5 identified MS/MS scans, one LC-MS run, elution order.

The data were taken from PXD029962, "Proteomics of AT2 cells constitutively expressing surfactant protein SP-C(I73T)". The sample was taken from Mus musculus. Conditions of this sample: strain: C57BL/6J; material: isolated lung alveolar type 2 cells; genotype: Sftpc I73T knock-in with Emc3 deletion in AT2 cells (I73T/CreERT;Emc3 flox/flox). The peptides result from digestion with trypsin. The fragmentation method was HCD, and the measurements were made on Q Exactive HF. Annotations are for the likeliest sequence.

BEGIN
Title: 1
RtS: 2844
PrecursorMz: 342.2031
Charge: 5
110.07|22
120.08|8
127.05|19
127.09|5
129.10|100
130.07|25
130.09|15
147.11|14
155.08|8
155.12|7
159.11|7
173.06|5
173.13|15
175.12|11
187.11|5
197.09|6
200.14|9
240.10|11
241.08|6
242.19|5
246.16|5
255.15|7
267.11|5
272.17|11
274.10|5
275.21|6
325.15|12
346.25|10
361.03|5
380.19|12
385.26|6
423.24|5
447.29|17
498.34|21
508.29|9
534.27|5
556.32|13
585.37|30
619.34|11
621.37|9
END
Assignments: 147.11 (y1), 275.21 (y2), 346.25 (y3), 447.29 (y4), 619.34 (y6), 242.19 (b2), 621.37 (b5), 129.10 (y1-H2O), 130.09 (y1-NH3), 274.10 (internal-GDT), 380.19 (internal-IEH), 508.29 (internal-KIEH), 110.07 (imm(H))
Peptide matches:
#1 IKIEHPGLSIGDTAKK: very likely, 90%
Modifications: none | Protein's organism: Mus musculus | Precursor neutral mass: 1705.979 Da

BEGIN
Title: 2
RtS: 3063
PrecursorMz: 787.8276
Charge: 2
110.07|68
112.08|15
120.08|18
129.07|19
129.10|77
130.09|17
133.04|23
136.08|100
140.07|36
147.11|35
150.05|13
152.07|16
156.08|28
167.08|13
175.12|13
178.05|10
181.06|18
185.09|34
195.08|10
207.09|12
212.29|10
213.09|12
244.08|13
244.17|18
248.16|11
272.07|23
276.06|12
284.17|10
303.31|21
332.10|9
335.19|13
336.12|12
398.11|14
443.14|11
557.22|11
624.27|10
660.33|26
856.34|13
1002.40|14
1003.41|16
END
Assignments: 147.11 (y1), 248.16 (y2), 335.19 (y3), 624.27 (y5), 1002.40 (y8), 129.10 (y1-H2O), 130.09 (y1-NH3), 272.07 (b2-NH3), 443.14 (b4-NH3), 120.08 (imm(F)), 133.04 (imm(C(cam))), 1003.41 (y8 isotope)
Peptide matches:
#1 QC[+57.0215]GNIFC[+57.0215]AEC[+57.0215]STK: very likely, 90%
Modifications: carbamidomethylation on C2, carbamidomethylation on C7 and carbamidomethylation on C10 | Protein's organism: Mus musculus | Precursor neutral mass: 1573.641 Da

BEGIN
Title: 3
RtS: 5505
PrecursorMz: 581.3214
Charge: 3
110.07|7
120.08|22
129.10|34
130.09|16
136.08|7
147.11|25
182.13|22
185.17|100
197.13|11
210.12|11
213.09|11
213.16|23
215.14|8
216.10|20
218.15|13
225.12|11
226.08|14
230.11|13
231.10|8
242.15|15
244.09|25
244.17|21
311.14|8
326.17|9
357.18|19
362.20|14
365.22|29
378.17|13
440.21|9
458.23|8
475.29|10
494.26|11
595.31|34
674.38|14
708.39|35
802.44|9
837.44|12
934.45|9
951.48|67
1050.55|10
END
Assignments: 147.11 (y1), 362.20 (y3), 475.29 (y4), 674.38 (y6), 802.44 (y7), 242.15 (b2), 129.10 (y1-H2O), 130.09 (y1-NH3), 225.12 (b2-NH3), 326.17 (b3-NH3)
Peptide matches:
#1 LQTQLNELQAQLSQK: very likely, 90%
Modifications: none | Protein's organism: Mus musculus | Precursor neutral mass: 1740.942 Da

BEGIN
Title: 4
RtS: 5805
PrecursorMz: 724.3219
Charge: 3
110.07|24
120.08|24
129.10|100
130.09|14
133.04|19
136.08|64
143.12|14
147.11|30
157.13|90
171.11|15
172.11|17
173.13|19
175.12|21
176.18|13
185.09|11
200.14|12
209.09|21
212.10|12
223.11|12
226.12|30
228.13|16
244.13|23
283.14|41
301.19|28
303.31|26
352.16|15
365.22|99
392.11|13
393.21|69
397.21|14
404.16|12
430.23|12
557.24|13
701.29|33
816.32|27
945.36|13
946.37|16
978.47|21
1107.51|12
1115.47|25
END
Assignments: 147.11 (y1), 397.21 (y3), 557.24 (y4), 701.29 (y6), 816.32 (y7), 945.36 (y8), 1115.47 (y10), 209.09 (b2), 393.21 (b4), 129.10 (y1-H2O), 130.09 (y1-NH3), 365.22 (a4), 283.14 (internal-PGQ), 133.04 (imm(C(cam))), 136.08 (imm(Y))
Peptide matches:
#1 [-17.0265]-QPAIMPGQSYGLEDGSC[+57.0215]SYK: very likely, 90%
Modifications: cyclisation to pyroglutamate on the N-terminus and carbamidomethylation on C17 | Protein's organism: Mus musculus | Precursor neutral mass: 2169.944 Da

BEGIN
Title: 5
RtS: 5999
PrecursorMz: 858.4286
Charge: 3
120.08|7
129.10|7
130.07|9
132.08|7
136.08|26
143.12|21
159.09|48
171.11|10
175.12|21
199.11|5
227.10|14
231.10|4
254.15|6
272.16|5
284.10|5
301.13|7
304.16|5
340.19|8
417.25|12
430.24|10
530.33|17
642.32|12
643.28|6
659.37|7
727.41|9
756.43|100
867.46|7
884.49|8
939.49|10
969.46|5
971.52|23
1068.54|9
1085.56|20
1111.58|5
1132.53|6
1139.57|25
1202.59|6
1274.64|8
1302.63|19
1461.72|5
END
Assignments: 175.12 (y1), 304.16 (y2), 417.25 (y3), 530.33 (y4), 659.37 (y5), 756.43 (y6), 884.49 (y7), 971.52 (y8), 1085.56 (y9), 171.11 (b2), 272.16 (b3), 727.41 (b7), 939.49 (b9), 1139.57 (b11), 1302.63 (b12), 867.46 (y7-NH3), 1068.54 (y9-NH3), 254.15 (b3-H2O), 143.12 (a2), 1111.58 (a11), 1274.64 (a12), 199.11 (internal-PE-CO), 227.10 (internal-PE), 231.10 (internal-TE), 301.13 (internal-WN), 340.19 (internal-PEI), 136.08 (imm(Y)), 159.09 (imm(W))
Peptide matches:
#1 AVTELGRPDAEYWNSQPEILER: near certain, 99%
Modifications: none | Precursor neutral mass: 2572.264 Da